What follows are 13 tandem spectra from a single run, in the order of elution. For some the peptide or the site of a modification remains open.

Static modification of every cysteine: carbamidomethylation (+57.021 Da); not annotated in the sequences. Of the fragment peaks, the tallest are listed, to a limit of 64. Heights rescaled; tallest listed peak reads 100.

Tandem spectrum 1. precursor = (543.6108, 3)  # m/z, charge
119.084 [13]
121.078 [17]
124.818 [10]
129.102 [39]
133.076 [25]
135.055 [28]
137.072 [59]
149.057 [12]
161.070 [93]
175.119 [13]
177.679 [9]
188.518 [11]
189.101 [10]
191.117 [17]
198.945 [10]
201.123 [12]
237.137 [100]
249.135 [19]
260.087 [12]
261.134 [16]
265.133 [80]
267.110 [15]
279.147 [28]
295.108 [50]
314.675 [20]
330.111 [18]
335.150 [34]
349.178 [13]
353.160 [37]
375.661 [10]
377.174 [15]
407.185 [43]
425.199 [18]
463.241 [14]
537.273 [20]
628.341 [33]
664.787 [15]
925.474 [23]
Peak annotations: 175.119 y1 +R, 628.341 y5, 314.675 y5^2, 925.474 y8 +PEA, 463.241 y8^2, 330.111 b3-17, 537.273 precursor-18^3
Best candidate: QAM(+15.99)VEKPEAPEVQR as its M+1 isotope
Certainty: 0.60

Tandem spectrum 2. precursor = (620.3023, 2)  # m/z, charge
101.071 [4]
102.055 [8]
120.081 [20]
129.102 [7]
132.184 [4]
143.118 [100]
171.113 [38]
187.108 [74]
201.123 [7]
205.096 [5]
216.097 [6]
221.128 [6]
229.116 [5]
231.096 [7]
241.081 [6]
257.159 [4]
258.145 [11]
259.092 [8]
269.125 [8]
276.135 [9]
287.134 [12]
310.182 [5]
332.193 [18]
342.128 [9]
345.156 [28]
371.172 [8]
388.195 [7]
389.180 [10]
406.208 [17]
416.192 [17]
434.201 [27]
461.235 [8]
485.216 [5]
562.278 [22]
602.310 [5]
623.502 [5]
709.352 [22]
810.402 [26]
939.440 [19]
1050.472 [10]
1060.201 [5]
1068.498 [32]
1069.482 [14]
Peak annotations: 332.193 y3 +GQK, 461.235 y4 +E, 562.278 y5 +T, 709.352 y6 +F, 810.402 y7 +T, 939.440 y8 +E, 171.113 b2 +AV, 129.102 y1-18, 257.159 y2-18, 258.145 y2-17, 1050.472 y9-18, 143.118 a2, 201.123 VE-28 internal, 229.116 VE internal, 231.096 ET internal, 241.081 EE-18 internal, 259.092 EE internal, 101.071 imm. Q, 102.055 imm. E, 120.081 imm. F
Best candidate: AVEETFTEGQK as its M+1 isotope
Certainty: 0.99
Modified residues: none; Formula: C53H83N13O21; Order not fixed by the main ion series: A1-V2, G9-K11

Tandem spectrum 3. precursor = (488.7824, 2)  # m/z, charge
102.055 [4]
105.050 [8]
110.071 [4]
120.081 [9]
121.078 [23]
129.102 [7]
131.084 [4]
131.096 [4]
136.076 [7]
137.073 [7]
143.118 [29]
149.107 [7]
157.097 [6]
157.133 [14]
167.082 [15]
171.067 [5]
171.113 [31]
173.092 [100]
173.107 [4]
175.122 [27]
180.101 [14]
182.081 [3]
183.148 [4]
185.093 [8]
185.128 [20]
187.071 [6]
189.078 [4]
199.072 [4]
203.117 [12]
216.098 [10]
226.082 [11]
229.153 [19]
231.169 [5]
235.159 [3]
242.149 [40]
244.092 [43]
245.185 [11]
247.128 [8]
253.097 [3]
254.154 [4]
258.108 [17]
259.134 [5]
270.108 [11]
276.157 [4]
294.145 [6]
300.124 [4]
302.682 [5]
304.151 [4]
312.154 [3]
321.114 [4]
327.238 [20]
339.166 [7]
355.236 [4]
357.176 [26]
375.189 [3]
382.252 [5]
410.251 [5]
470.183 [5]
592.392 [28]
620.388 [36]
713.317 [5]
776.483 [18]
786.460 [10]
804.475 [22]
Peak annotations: 173.092 y2 +PG, 357.176 y4 +PS, 410.251 b4, 254.154 b5^2 +P, 620.388 b6 +I, 804.475 b8 +PS, 339.166 y4-18, 786.460 b8-18, 592.392 a6
Best candidate: GRPVPIPSPG
Certainty: 0.60

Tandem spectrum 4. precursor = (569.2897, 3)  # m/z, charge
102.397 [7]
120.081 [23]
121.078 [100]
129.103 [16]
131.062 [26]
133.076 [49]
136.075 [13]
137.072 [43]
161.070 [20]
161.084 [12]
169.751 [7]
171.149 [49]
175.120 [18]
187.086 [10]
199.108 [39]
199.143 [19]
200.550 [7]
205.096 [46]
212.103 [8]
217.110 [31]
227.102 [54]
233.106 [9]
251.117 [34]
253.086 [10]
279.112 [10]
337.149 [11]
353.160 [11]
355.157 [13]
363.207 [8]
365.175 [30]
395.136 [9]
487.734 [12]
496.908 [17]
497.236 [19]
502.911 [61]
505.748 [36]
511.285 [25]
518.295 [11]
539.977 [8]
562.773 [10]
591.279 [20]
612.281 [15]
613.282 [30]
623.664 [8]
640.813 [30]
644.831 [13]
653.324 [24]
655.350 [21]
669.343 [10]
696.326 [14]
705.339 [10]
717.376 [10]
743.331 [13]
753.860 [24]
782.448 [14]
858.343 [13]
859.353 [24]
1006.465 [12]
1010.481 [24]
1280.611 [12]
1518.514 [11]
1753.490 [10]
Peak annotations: 175.120 y1 +R, 518.295 y4 +ELT, 655.350 y5 +H, 1010.481 y8 +PEE, 505.748 y8^2, 562.773 y9^2 +N, 591.279 y10^2 +G, 1280.611 y11 +V, 640.813 y11^2, 705.339 y12^2 +E, 753.860 y13^2 +P, 502.911 y13^3, 199.143 b2 +VV, 497.236 y8-17^2, 696.326 y12-18^2, 171.149 a2
Best candidate: VVPEVGNPEEHELTR as its M+1 isotope
Certainty: 0.99
Modified residues: none; Formula: C73H117N21O26; Order not fixed by the main ion series: P8-E10, E12-T14

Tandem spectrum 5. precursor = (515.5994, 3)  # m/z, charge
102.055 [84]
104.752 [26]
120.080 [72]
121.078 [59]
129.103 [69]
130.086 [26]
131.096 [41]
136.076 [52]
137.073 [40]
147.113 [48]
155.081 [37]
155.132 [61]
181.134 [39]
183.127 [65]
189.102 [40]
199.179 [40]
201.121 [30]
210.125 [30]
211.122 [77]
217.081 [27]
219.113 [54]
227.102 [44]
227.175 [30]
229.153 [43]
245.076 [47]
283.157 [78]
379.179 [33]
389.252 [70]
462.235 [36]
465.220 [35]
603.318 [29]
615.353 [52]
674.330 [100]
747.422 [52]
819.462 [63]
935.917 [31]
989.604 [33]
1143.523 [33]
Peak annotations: 147.113 y1 +K, 462.235 y3 +WE, 465.220 y8^2, 389.252 b3 +KFI, 615.353 b5 +PE, 129.103 y1-18, 130.086 y1-17, 379.179 y6-18^2, 102.055 imm. E, 120.080 imm. F
Best candidate: KFIPEPGTPDWEK as its M+1 isotope
Certainty: 0.85
Modified residues: none; Formula: C73H106N16O21; Order not fixed by the main ion series: K1-I3, P4-E5, P6-D10, W11-E12

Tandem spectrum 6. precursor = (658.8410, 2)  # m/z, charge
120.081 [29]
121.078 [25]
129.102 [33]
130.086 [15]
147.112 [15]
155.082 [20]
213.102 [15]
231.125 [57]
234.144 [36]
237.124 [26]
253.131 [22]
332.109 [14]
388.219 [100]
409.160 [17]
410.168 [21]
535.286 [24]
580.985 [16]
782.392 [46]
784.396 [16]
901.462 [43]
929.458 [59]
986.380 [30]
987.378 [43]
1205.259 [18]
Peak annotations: 147.112 y1 +K, 234.144 y2 +S, 388.219 y4 +PG, 535.286 y5 +F, 782.392 b6, 929.458 b7 +F, 129.102 y1-18, 130.086 y1-17, 901.462 a7, 155.082 PG internal, 120.081 imm. F
Best candidate: NDRPLWFPGSK
Certainty: 0.85
Modified residues: none; Formula: C61H89N17O16; Specificity: one end was not made by the enzyme; Order not fixed by the main ion series: N1-W6, P8-G9

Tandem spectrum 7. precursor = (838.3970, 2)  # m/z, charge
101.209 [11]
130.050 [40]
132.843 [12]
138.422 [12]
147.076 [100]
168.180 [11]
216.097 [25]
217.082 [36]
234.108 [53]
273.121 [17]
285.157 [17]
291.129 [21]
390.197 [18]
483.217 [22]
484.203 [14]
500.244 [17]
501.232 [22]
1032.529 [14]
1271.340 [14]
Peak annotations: 147.076 y1 +Q, 234.108 y2 +S, 291.129 y3 +G, 390.197 y4 +V, 217.082 b2 +SE, 501.232 b5 +VNA, 130.050 y1-17, 216.097 y2-18, 273.121 y3-18, 500.244 y5-18, 483.217 b5-18, 484.203 b5-17, 285.157 VNA internal
Best candidate: SEVNAVDDNTLQVGSQ
Certainty: 0.90
Modified residues: none; Formula: C67H110N20O30; Specificity: one end was not made by the enzyme; Order not fixed by the main ion series: S1-E2, V3-A5, V6-Q12

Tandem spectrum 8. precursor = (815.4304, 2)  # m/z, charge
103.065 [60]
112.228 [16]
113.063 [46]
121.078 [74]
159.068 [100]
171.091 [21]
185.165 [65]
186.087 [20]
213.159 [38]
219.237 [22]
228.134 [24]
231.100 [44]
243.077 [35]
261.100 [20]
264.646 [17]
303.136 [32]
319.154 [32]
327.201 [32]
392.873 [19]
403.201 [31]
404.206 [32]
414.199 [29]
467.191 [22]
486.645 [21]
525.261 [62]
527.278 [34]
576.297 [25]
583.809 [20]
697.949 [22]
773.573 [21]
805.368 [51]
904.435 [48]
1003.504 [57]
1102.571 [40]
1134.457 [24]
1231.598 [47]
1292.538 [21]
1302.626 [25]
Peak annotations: 576.297 y5, 805.368 y7 +ND, 904.435 y8 +V, 1003.504 y9 +V, 1102.571 y10 +V, 213.159 b2 +VL, 327.201 b3 +N, 527.278 b5 +AE, 185.165 a2, 414.199 NAEV internal
Best candidate: VLNAEVVVNDSDNIK as its M+1 isotope
Certainty: 0.99
Modified residues: none; Formula: C69H117N19O26; Order not fixed by the main ion series: V1-L2, A4-E5, N9-D10, S11-K15

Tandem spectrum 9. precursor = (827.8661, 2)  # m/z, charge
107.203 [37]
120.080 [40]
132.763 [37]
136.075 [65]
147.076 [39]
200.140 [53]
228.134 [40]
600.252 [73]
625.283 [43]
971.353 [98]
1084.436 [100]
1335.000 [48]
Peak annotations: 971.353 y8, 1084.436 y9 +I, 228.134 b2 +NL, 200.140 a2, 136.075 imm. Y
Best candidate: NLQDVIGDCGDEYR as its M+1 isotope
Certainty: 0.60

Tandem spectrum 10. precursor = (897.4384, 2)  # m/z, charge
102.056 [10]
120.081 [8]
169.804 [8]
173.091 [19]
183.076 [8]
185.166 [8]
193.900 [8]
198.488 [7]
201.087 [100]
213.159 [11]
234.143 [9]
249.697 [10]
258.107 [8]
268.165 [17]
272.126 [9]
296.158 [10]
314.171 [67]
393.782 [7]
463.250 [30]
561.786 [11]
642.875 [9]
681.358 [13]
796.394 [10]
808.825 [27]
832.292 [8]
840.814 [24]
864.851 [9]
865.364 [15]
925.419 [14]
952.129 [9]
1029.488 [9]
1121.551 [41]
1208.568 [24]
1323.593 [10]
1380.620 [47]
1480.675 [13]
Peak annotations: 234.143 y2 +SK, 463.250 y4 +TQ, 681.358 y6 +FA, 796.394 y7 +D, 925.419 y8 +E, 1121.551 y10 +PV, 1208.568 y11 +S, 1323.593 y12 +D, 1380.620 y13 +G, 201.087 b2 +EA, 314.171 b3 +I, 183.076 b2-18, 296.158 b3-18, 102.056 a1, 173.091 a2, 185.166 IV-28 internal, 213.159 IV internal, 272.126 VGD internal, 120.081 imm. F
Best candidate: EAIVGDSPVEDFATQSK as its M+1 isotope
Certainty: 0.99
Modified residues: none; Formula: C77H121N19O30; Order not fixed by the main ion series: E1-A2, P8-V9, F12-A13, T14-Q15, S16-K17

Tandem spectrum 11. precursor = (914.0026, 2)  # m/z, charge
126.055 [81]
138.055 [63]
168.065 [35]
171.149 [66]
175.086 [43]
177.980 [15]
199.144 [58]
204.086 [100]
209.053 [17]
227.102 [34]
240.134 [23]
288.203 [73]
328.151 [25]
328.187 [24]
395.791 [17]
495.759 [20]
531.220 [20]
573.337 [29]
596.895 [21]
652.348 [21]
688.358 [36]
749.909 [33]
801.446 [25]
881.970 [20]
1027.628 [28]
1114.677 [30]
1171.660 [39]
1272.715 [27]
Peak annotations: 288.203 y2 +IR, 573.337 y5 +GID, 688.358 y6 +D, 801.446 y7 +I, 1171.660 y11, 1272.715 y12 +T, 749.909 y14^2 +PE, 199.144 b2 +VV, 328.187 b3 +E, 171.149 a2, 227.102 EP internal, 328.151 PET internal
Best candidate: VVEPETGSILIDGIDIR as its M+1 isotope
Certainty: 0.99
Modified residues: none; Formula: C80H136N20O28; Order not fixed by the main ion series: P4-E5, G7-L10, G13-D15, I16-R17

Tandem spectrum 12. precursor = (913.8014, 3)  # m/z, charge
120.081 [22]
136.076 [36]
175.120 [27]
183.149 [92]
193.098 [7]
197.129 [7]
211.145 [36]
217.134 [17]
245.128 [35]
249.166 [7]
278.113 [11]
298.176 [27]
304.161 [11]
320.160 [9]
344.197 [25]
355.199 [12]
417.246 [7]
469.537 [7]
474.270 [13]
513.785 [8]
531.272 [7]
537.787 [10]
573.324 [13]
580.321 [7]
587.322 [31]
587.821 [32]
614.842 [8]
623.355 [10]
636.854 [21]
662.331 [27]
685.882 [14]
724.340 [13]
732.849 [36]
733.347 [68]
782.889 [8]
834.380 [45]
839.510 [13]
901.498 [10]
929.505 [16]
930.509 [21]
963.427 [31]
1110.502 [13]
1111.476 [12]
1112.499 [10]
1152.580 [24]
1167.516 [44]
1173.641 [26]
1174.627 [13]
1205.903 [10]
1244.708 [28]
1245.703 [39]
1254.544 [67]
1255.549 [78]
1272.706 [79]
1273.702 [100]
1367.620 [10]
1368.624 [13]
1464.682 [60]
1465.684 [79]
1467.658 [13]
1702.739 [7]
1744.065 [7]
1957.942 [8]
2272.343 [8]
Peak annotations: no assignments
Best candidate: no confident match

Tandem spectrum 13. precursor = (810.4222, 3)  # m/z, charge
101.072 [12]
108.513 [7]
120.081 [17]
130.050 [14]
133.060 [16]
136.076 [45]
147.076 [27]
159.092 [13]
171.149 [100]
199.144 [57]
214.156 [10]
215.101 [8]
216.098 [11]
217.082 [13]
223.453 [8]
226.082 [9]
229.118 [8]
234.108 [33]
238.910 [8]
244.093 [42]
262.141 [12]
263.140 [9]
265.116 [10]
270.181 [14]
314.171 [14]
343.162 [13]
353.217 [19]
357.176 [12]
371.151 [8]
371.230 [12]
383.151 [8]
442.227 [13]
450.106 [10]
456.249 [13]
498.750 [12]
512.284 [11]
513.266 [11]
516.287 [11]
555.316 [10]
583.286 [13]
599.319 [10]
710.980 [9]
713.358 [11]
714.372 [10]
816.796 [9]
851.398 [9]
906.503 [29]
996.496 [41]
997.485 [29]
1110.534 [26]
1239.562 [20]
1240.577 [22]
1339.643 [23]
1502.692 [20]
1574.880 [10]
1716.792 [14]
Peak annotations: 262.141 y2 +DK, 512.284 y4 +HL, 599.319 y5 +S, 713.358 y6 +N, 996.496 y8 +PW, 498.750 y8^2, 1110.534 y9 +N, 1239.562 y10 +E, 199.144 b2 +VV, 314.171 b3 +D, 442.227 b4 +Q, 555.316 b5 +L, 171.149 a2, 215.101 VD internal, 216.098 DQ-28 internal, 229.118 VE internal, 244.093 DQ internal, 263.140 YV internal, 270.181 LGV internal, 343.162 VDQ internal, 357.176 DQL internal, 371.230 GVLT internal, 456.249 VDQL internal, 101.072 imm. Q, 136.076 imm. Y, 159.092 imm. W
Best candidate: VVDQLGVLTYVENPWNSHLDK as its M+3 isotope
Certainty: 0.90
Lower-ranked matches: VVDQLGVLTYVEN(+0.98)PWNSHLDK as its M+2 isotope - 0.05
The extra dalton could be deamidation or an isotope peak.
Modified residues: none; Formula: C110H168N28O34; Order not fixed by the main ion series: G6-V11, P14-W15, H18-L19, D20-K21

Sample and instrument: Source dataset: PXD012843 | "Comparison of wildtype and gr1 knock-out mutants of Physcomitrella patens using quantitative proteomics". Organism(s): Physcomitrium patens. Sample details: material: protonema; treatment: low light; mixed genotypes: wild type background (plastid roGFP2 sensor line) and gr1 knockout. The protease used was trypsin. Spectra were recorded on Q Exactive using HCD fragmentation.